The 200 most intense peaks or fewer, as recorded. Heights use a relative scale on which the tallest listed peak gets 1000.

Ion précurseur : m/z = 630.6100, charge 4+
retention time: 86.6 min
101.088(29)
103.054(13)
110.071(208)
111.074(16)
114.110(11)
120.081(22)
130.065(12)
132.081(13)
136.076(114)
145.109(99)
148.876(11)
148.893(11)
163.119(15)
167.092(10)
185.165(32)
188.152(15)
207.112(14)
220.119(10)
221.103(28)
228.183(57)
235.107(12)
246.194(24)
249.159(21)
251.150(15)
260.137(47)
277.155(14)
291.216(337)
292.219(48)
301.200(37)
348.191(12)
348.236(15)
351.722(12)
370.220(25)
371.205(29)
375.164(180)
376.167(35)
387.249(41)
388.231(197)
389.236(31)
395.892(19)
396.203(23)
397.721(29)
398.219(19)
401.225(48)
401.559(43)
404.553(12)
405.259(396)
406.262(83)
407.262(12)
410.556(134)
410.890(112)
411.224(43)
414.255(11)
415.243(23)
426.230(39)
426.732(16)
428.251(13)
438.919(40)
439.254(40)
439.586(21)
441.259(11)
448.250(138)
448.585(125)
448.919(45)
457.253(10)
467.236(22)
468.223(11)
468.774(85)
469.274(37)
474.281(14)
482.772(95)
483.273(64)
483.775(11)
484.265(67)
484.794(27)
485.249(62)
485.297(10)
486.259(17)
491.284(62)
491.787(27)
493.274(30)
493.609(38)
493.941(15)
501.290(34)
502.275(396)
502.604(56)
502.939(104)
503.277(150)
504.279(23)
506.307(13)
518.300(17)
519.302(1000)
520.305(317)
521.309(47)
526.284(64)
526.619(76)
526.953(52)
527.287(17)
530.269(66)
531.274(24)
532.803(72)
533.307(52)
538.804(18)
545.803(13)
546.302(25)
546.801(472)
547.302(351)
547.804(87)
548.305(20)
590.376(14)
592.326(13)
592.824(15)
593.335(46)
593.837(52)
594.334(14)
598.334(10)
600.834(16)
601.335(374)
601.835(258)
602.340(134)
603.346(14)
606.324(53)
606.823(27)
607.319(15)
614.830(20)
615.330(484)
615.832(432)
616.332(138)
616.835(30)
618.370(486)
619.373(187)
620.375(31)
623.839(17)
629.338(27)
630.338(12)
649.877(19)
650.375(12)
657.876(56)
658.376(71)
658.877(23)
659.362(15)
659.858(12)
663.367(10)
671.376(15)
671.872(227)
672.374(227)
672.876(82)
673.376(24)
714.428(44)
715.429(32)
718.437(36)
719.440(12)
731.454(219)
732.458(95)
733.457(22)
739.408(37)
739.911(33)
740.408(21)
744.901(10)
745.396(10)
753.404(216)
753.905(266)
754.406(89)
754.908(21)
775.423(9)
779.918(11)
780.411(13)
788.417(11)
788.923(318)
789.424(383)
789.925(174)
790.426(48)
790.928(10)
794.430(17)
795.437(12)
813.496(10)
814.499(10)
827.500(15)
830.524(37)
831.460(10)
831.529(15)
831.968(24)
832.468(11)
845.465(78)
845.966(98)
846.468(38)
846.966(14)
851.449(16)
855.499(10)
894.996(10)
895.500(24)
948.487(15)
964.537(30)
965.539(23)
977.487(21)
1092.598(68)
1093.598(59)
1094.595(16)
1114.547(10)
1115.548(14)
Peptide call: [iTRAQ4plex]-DDFK[iTRAQ4plex]GLQHLYALVLVNNK[iTRAQ4plex] [99%]
Theoretical neutral mass: 2518.4273 Da
Intensity explained: 77%
Protein match: Biglycan (BGN, P21810)
Location: 108-125
Organism: Homo sapiens
Neutral mass: 2518.411 Da
Residues the ladder does not order: F3-K4
Peak labels: 519.302 -> y3, 618.370 -> y4, 615.330 -> b8²⁺, 546.801 -> b7²⁺, 615.832 -> b8²⁺+i, 502.275 -> y3-NH3, 405.259 -> y2, 789.424 -> b11²⁺+i, 547.302 -> b7²⁺+i, 291.216 -> y1, 788.923 -> b11²⁺, 520.305 -> y3+i, 753.905 -> b10²⁺+i, 672.374 -> b9²⁺+i, 671.872 -> b9²⁺, 731.454 -> y5, 753.404 -> b10²⁺, 110.071 -> Imm-H, 388.231 -> y2-NH3, 619.373 -> y4+i, 375.164 -> b2, 789.925 -> b11²⁺+2i, 503.277 -> y3-NH3+i, 448.250 -> b9³⁺, 616.332 -> b8²⁺+2i, 410.556 -> b8³⁺, 448.585 -> b9³⁺+i, 136.076 -> Imm-Y, 410.890 -> b8³⁺+i, 145.109 -> tag ion, 845.966 -> b12²⁺+i, 732.458 -> y5+i, 482.772 -> b6²⁺, 754.406 -> b10²⁺+2i, 547.804 -> b7²⁺+2i, 406.262 -> y2+i, 672.876 -> b9²⁺+2i, 845.465 -> b12²⁺, 526.619 -> b11³⁺+i, 1092.598 -> b7, 483.273 -> b6²⁺+i, 526.284 -> b11³⁺, 485.249 -> int. HLYA, 1093.598 -> b7+i, 606.324 -> b8-H2O²⁺, 526.953 -> b11³⁺+2i, 292.219 -> y1+i, 790.426 -> b11²⁺+3i, 260.137 -> b1, 521.309 -> y3+2i, 448.919 -> b9³⁺+2i, 714.428 -> y11²⁺, 411.224 -> b8³⁺+2i, 387.249 -> y2-H2O, 426.230 -> b5²⁺, 846.468 -> b12²⁺+2i, 830.524 -> y6, 376.167 -> b2+i, 501.290 -> y3-H2O, 620.375 -> y4+2i, 389.236 -> y2-NH3+i, 964.537 -> b6, 616.835 -> b8²⁺+3i, 397.721 -> b4²⁺, 606.823 -> b8-H2O²⁺+i, 673.376 -> b9²⁺+3i, 504.279 -> y3-NH3+2i, 965.539 -> b6+i, 733.457 -> y5+2i, 120.081 -> Imm-F, 754.908 -> b10²⁺+3i, 249.159 -> int. LY-CO, 548.305 -> b7²⁺+3i, 398.219 -> b4²⁺+i, 794.430 -> b4, 527.287 -> b11³⁺+3i, 426.732 -> b5²⁺+i, 111.074 -> Imm-H+i, 1094.595 -> b7+2i, 851.449 -> b5, 607.319 -> b8-H2O²⁺+2i, 831.529 -> y6+i, 251.150 -> int. HL, 207.112 -> int. YA-CO, 590.376 -> int. FK[iTRAQ4plex]GL, 277.155 -> int. LY, 846.966 -> b12²⁺+3i, 780.411 -> b11-NH3²⁺, 592.326 -> int. DFK[iTRAQ4plex]G, 348.191 -> int. LYA, 407.262 -> y2+2i, 795.437 -> b4+i, 235.107 -> int. YA, 779.918 -> b11-H2O²⁺, 483.775 -> b6²⁺+2i, 114.110 -> reporter, 894.996 -> b13²⁺, 813.496 -> y6-NH3, 814.499 -> y6-NH3+i

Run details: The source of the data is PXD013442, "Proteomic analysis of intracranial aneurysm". The sample originates from Homo sapiens. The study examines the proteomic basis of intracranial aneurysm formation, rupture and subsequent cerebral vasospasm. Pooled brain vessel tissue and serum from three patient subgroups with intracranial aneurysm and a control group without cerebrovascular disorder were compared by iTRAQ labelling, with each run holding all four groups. Recorded for this sample: material: brain vessel tissue; groups in itraq mix: control and three intracranial aneurysm subgroups (pooled). Enzyme: trypsin. Instrument: LTQ Orbitrap, HCD.